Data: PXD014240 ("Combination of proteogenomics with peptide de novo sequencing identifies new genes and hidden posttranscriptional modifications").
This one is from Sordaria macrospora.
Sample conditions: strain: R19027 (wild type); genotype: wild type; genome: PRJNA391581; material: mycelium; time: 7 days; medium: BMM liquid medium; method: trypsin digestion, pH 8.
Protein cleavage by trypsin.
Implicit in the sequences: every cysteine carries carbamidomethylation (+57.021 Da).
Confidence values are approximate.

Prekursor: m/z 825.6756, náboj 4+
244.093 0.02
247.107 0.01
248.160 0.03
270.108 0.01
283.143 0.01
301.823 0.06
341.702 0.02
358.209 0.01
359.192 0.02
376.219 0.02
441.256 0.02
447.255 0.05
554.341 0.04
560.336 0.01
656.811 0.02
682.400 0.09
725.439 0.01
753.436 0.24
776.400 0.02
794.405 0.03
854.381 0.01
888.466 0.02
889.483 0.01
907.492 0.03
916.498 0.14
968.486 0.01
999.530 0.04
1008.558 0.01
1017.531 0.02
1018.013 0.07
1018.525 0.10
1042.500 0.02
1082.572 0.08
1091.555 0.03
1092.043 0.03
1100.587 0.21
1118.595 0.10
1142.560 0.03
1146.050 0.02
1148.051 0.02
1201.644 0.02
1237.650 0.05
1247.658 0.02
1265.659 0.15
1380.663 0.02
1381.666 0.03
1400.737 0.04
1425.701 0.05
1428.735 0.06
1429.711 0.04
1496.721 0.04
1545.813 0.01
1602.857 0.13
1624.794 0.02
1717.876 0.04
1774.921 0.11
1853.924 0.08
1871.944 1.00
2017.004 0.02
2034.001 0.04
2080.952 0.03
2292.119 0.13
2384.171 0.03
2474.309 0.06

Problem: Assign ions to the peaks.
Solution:
248.160  y2 +TK
376.219  y3 +Q
447.255  y4 +A
560.336  y5 +L
1545.813  y14
1602.857  y15 +G
1717.876  y16 +D
1774.921  y17 +G
1871.944  y18 +P
1018.013  y19(2+) +Y
1091.555  y20(2+) +F
2384.171  y22 +TT
441.256  b4
554.341  b5 +L
682.400  b6 +Q
341.702  b6(2+)
753.436  b7 +A
916.498  b8 +Y
1017.531  b9 +T
1118.595  b10 +T
1265.659  b11 +F
1428.735  b12 +Y
358.209  y3-H2O
359.192  y3-NH3
1853.924  y18-H2O
2017.004  y19-H2O
999.530  b9-H2O
1100.587  b10-H2O
1247.658  b11-H2O
725.439  a7
1400.737  a12
244.093  int. GGE
270.108  int. PGD

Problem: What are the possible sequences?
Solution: {"RGQVLQAYTTFYPGDGGEGQRPTFLLAQTK": "99%"}

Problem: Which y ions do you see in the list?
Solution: y2, y3, y4, y5, y14, y15, y16, y17, y18, y19, y20 and y22.

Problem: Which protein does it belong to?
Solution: White collar 1 protein (SMACR_03527, A0A8S8ZZF4), residues 765 to 794.

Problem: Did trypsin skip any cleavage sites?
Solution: After R1; 1 in total.

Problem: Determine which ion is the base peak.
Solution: Ion y18 is the peak at m/z 1871.944: the last 18 residues (PGDGGEGQRPTFLLAQTK), charge 1+.